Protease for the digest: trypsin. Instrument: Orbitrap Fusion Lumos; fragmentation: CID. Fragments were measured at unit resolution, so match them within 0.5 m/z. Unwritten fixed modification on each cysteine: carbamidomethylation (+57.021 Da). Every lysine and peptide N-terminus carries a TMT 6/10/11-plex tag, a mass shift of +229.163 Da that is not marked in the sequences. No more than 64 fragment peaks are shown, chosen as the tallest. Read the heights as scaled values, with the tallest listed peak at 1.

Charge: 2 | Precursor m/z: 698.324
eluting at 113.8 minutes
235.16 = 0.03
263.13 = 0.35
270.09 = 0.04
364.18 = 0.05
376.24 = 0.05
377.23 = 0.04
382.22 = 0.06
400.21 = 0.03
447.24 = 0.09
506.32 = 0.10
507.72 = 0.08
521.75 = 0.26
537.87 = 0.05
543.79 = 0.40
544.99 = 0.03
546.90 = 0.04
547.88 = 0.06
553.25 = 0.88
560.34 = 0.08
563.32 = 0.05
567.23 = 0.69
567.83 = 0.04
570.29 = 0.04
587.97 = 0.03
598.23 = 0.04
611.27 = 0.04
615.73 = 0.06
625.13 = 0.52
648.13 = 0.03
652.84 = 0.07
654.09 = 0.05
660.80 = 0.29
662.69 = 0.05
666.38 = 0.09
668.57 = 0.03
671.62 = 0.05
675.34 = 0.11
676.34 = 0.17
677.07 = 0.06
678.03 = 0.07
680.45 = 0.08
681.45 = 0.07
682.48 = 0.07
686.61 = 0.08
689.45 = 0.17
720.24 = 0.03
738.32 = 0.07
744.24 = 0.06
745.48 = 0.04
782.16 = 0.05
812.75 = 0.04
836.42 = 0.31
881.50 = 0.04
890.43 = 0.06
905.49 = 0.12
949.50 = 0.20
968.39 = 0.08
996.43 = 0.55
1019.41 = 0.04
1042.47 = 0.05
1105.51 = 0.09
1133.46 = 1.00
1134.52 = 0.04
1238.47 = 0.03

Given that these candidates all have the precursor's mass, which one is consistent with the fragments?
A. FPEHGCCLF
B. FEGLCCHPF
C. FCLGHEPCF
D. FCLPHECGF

Option B: FEGLCCHPF. Number of matched b and y ions: 3 for A, 15 for B, 4 for C and 4 for D.

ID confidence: confident
Peaks accounted for: 263.13 y2, 377.23 b1, 382.22 y3-H2O, 400.21 y3, 506.32 b2, 560.34 y4, 563.32 b3, 567.23 b7++, 676.34 b4, 689.45 precursor-H2O++, 720.24 y5, 836.42 b5, 890.43 y7, 968.39 a6, 996.43 b6, 1019.41 y8, 1105.51 a7, 1133.46 b7, 1134.52 b7 iso1